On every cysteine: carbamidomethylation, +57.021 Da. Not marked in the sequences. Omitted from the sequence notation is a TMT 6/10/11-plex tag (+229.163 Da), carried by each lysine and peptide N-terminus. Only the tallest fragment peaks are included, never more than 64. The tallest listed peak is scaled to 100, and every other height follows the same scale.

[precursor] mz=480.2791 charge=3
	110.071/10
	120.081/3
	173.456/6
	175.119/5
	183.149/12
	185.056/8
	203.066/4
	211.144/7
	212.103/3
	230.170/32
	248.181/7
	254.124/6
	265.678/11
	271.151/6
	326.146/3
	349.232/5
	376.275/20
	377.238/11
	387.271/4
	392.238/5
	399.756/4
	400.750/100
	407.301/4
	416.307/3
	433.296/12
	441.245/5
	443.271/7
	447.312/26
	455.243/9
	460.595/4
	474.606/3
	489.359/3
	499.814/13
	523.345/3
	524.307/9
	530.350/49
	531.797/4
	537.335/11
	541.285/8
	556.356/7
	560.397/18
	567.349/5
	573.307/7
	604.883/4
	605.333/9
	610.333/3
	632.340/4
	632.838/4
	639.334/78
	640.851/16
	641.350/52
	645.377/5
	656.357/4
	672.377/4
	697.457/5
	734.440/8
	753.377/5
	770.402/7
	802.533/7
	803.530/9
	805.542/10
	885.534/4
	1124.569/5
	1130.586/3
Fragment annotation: 376.275 -> y1 +K; 433.296 -> y2 +G; 530.350 -> y3 +P; 265.678 -> y3^2; 400.750 -> y5^2 +NR; 531.797 -> y7^2 +FD; 377.238 -> b1 +F; 524.307 -> b2 +F; 639.334 -> b3 +D; 753.377 -> b4 +N; 455.243 -> b5^2 +R; 392.238 -> y5-NH3^2; 474.606 -> p-NH3^3; 271.151 -> internal-NR; 120.081 -> imm F; 230.170 -> intact tag
Peptide: FFDNRPGK
Conf.: 0.99
Other contenders: -
Mods: only the fixed ones
Molecular formula: C61[13C]8H105N15[15N]2O16
Mass error: +1.4 ppm
Intensity explained: 49%
Backbone bonds with an ion: 7 of 7
From protein: 2'-5'-oligoadenylate synthase 2 (OAS2, P29728)
Protein positions: 188-195
Species: Homo sapiens
Observed mass: 1437.815 Da
Order not shown by the fragments: none

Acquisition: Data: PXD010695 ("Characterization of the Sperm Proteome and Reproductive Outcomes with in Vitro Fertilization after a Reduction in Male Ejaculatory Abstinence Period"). Source organism: Homo sapiens. Conditions of this sample: material: sperm from semen; clinical group: normal. The digesting enzyme was trypsin. Setup: Orbitrap Fusion, HCD.